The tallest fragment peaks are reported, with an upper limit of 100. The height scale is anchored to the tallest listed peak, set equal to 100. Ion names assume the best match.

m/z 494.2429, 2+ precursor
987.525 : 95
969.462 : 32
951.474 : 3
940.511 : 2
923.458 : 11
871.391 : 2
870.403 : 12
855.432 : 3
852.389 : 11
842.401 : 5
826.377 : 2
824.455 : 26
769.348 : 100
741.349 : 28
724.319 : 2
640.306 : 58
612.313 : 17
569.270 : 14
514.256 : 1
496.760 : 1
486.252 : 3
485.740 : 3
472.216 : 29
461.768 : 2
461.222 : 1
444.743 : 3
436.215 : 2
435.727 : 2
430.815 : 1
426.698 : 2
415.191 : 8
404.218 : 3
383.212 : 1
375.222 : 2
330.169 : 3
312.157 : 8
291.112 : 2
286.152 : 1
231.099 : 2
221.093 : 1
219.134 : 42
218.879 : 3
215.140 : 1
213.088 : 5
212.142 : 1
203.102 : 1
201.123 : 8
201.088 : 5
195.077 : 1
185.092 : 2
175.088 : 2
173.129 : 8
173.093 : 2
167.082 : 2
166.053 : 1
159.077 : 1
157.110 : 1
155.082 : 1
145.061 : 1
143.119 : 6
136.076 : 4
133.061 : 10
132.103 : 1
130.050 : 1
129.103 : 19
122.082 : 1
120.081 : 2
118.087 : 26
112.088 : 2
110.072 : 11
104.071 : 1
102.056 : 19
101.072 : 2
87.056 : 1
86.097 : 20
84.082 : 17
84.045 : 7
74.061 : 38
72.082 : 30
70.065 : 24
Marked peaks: 769.348 b(7); 640.306 b(6); 219.134 y(2); 74.061 T immonium; 72.082 V immonium; 472.216 b(4); 741.349 a(7); 118.087 y(1); 70.065 P immonium; 102.056 E immonium; 612.313 a(6); 569.270 b(5); 870.403 b(8); 852.389 b(8)-H2O; 415.191 b(3); 201.123 y(2)-H2O; 84.045 E-H2O immonium; 842.401 a(8); 213.088 int ET-H2O; 201.088 int AE; 330.169 y(3)-H2O; 173.093 int AE-CO; 112.088 R-NH3 immonium; 231.099 int ET; 426.698 b(8)-H2O++; 155.082 int GP; 286.152 b(2); 203.102 int ET-CO
Best match: REEGPAETV
Estimated confidence: high
Runners-up: none close
PTMs: none
Molecular formula: C40H66N12O17
Share of listed intensity explained: 60%
Bonds covered: 7 of 8
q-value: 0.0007
Order not fixed by the main ion series: R1-E2

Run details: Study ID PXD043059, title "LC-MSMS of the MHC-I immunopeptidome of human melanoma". Organism of origin: Homo sapiens. The sample: extract: MHC class I immunoprecipitated peptides. Enzyme field: none; sample not digested. Acquired on orbitrap.